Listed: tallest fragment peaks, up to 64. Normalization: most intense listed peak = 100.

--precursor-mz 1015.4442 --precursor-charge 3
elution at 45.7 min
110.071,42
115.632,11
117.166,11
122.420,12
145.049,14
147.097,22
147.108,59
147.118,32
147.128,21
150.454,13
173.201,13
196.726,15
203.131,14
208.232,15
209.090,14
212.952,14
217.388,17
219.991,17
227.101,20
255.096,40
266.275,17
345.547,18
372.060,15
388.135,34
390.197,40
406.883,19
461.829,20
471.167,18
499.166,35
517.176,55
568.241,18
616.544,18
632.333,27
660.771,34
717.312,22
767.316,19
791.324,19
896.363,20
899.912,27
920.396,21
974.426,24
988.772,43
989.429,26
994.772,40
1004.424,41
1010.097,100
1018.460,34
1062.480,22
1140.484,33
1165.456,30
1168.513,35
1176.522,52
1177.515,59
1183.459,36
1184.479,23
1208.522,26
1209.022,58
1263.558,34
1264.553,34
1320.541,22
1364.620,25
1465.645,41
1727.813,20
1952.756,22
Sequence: (ac)-TEDEIHEDTAHLM(ox)TTSNNNSNNKNEK
Match probability: 40%
Precursor neutral mass: 3043.311 Da
Matched peaks:
110.071,42 = imm. H
115.632,11 = n/a
117.166,11 = n/a
122.420,12 = n/a
145.049,14 = n/a
147.097,22 = n/a
147.108,59 = n/a
147.118,32 = n/a
147.128,21 = n/a
150.454,13 = n/a
173.201,13 = n/a
196.726,15 = n/a
203.131,14 = n/a
208.232,15 = n/a
209.090,14 = n/a
212.952,14 = n/a
217.388,17 = n/a
219.991,17 = n/a
227.101,20 = n/a
255.096,40 = b2-H2O
266.275,17 = n/a
345.547,18 = n/a
372.060,15 = n/a
388.135,34 = b3
390.197,40 = y3
406.883,19 = n/a
461.829,20 = n/a
471.167,18 = n/a
499.166,35 = b4-H2O
517.176,55 = b4
568.241,18 = n/a
616.544,18 = n/a
632.333,27 = y5
660.771,34 = b11++
717.312,22 = b12++
767.316,19 = b6
791.324,19 = n/a
896.363,20 = b7
899.912,27 = n/a
920.396,21 = n/a
974.426,24 = n/a
988.772,43 = n/a
989.429,26 = n/a
994.772,40 = n/a
1004.424,41 = n/a
1010.097,100 = n/a
1018.460,34 = n/a
1062.480,22 = n/a
1140.484,33 = n/a
1165.456,30 = b10-H2O
1168.513,35 = n/a
1176.522,52 = n/a
1177.515,59 = n/a
1183.459,36 = b10
1184.479,23 = n/a
1208.522,26 = n/a
1209.022,58 = n/a
1263.558,34 = n/a
1264.553,34 = y22++
1320.541,22 = b11
1364.620,25 = n/a
1465.645,41 = n/a
1727.813,20 = n/a
1952.756,22 = n/a

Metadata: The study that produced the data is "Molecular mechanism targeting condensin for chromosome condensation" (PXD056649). Species: Saccharomyces cerevisiae. Sample conditions: material: recombinant Sgo1 (350-590) with Ycg1 (6-932, delta 499-555)-Brn1 (384-529); treatment: BS3 crosslinking; extract: gel band, trypsin digest. The peptides result from digestion with trypsin. Measurements were performed with Orbitrap Fusion Lumos as the instrument.